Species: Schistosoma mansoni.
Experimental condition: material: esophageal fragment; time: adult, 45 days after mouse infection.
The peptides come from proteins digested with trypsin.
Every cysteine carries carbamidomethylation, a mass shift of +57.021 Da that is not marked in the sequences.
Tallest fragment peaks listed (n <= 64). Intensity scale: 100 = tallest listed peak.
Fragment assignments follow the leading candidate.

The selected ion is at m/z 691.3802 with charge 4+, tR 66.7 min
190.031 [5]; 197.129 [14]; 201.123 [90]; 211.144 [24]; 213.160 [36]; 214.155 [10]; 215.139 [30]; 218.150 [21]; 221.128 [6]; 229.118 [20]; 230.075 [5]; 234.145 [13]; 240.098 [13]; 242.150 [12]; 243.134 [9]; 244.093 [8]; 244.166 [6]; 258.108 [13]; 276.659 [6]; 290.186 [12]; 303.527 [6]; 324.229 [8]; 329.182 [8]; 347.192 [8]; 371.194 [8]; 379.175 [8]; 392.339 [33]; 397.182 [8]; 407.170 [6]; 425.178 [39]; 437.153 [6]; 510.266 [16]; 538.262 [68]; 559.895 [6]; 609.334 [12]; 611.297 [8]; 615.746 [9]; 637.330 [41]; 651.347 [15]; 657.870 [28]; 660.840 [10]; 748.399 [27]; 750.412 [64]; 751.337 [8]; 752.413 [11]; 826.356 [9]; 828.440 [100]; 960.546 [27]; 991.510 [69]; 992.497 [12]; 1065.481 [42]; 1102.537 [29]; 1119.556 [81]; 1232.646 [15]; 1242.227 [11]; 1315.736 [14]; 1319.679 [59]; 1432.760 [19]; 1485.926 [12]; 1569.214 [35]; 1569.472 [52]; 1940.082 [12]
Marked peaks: y2-NH3 at 201.123; internal IP at 211.144; b2 at 213.160; internal QL-CO at 214.155; internal LE-CO at 215.139; y2 at 218.150; internal EQ-H2O at 240.098; internal QL at 242.150; internal LE at 243.134; internal EQ at 258.108; internal IPI at 324.229; y3-H2O at 329.182; y3 at 347.192; internal LEQ at 371.194; internal ADTH at 425.178; a6 at 609.334; internal PRPME at 611.297; b6 at 637.330; b7 at 750.412; y7 at 828.440; b9 at 960.546; y8 at 991.510; y9-NH3 at 1102.537; y9 at 1119.556; y10 at 1232.646; y11 at 1319.679; y12 at 1432.760
Peptide matches: {"VLADTHIPILEQLSIQYPRPMEAK": "firm, 99%"}
Monoisotopic mass: 2761.4837 Da | Precursor error: +2.9 ppm | Cleavages seen: 12 of 23 | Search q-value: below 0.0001 | Measured neutral mass: 2761.492 Da | Order taken from the database: V1-L2, A3-H6, P8-I9, L10-Q12, P18-M21, A23-K24